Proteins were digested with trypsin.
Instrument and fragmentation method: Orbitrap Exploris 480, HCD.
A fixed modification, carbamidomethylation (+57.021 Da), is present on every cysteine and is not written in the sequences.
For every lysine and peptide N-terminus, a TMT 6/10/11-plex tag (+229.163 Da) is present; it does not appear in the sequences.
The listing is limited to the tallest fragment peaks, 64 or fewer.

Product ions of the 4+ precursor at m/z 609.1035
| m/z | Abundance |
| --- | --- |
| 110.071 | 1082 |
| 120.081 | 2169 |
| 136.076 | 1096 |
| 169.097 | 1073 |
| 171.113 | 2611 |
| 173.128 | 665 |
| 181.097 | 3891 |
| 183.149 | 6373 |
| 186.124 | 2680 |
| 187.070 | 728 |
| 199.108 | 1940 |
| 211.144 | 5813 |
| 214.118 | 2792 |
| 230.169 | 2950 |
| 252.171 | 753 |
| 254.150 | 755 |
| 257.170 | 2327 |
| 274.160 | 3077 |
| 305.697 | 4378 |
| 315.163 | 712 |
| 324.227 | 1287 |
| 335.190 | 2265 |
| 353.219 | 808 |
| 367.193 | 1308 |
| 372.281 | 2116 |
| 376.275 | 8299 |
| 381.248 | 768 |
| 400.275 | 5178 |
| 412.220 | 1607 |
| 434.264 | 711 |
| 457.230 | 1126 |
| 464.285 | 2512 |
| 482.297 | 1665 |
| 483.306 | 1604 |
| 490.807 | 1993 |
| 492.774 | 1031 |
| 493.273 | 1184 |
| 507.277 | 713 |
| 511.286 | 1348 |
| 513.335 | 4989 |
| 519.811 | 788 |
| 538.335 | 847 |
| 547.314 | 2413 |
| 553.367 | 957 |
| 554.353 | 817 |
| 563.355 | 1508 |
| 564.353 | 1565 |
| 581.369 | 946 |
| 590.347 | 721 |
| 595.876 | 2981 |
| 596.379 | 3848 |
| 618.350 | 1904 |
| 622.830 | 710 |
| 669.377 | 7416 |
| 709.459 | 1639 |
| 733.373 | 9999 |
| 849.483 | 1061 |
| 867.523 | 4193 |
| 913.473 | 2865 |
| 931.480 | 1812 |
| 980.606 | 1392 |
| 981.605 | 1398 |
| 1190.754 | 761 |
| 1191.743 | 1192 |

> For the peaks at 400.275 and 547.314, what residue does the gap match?
For a gap of 147.039, the match is methionine (M) with oxidation, with residue mass 147.035.

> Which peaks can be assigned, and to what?
m/z 376.28: y1 +K
m/z 513.34: y2 +H
m/z 257.17: y2^2+
m/z 305.70: y3^2+ +P
m/z 709.46: y4 +V
m/z 867.52: y6 +GT
m/z 434.26: y6^2+
m/z 980.61: y7 +L
m/z 490.81: y7^2+
m/z 1190.75: y9 +PL
m/z 595.88: y9^2+
m/z 400.28: b2 +GI
m/z 547.31: b3 +M[Oxidation]
m/z 618.35: b4 +A
m/z 733.37: b5 +D
m/z 931.48: b7 +PT
m/z 482.30: y7-NH3^2+
m/z 554.35: b4-CH4SO
m/z 669.38: b5-CH4SO
m/z 913.47: b7-H2O
m/z 372.28: a2
m/z 171.11: int(LG)
m/z 181.10: int(PT-H2O)
m/z 183.15: int(PL-CO)
m/z 186.12: int(VN-CO)
m/z 187.07: int(AD)
m/z 199.11: int(PT)
m/z 211.14: int(PL)
m/z 214.12: int(VN)
m/z 324.23: int(PLL)
m/z 381.25: int(PLLG)
m/z 412.22: int(PTVN)
m/z 511.29: int(PTVNV)
m/z 581.37: int(PLLGTV)
m/z 110.07: immonium H
m/z 230.17: intact tag
m/z 596.38: y9^2+ iso1
m/z 981.61: y7 iso1

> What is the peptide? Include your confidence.
GIM[Oxidation]ADPTVNVPLLGTVPHK 99%

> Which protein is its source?
Wnt inhibitory factor 1 (WIF1, Q9Y5W5), residues 112 to 130.

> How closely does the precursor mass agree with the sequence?
The calculated m/z is 609.1040, so the error is -0.7 ppm.

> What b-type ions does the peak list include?
b2, b3, b4, b5 and b7.

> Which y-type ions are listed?
y1, y2, y3, y4, y6, y7 and y9.